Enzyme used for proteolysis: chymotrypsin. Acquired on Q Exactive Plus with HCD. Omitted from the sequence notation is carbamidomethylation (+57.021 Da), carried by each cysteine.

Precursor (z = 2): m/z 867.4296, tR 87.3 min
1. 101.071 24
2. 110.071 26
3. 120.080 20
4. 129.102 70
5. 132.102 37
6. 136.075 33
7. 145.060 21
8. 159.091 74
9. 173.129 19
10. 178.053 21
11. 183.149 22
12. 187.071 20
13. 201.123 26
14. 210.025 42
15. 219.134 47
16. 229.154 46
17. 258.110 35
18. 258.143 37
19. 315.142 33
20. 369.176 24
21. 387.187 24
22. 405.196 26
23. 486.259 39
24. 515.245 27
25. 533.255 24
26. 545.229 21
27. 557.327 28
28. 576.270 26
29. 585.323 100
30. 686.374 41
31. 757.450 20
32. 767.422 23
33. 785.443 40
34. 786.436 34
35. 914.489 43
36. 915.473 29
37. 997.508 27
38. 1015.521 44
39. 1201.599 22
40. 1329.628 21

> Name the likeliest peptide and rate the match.
KEEVVTVETWQEGSL
Estimated confidence: firm

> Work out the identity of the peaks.
585.323 [b5], 159.091 [immonium W], 219.134 [y2], 1015.521 [b9], 914.489 [b8], 686.374 [b6], 785.443 [b7], 486.259 [b4], 258.143 [b2], 132.102 [y1], 258.110 [int QE], 315.142 [int WQ], 557.327 [a5], 997.508 [b9-H2O], 515.245 [y5-H2O], 405.196 [y4], 201.123 [y2-H2O], 387.187 [b3], 369.176 [b3-H2O], 533.255 [y5], 101.071 [immonium Q], 767.422 [b7-H2O], 1201.599 [b10], 145.060 [int GS], 187.071 [int EG]

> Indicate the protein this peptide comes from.
Glutathione S-transferase P (GSTP1, P09211), residues 30 to 44.

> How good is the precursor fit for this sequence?
The error is -4.2 ppm relative to the theoretical m/z of 867.4332.

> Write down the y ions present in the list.
y1, y2, y4 and y5.

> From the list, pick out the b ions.
b2, b3, b4, b5, b6, b7, b8, b9 and b10.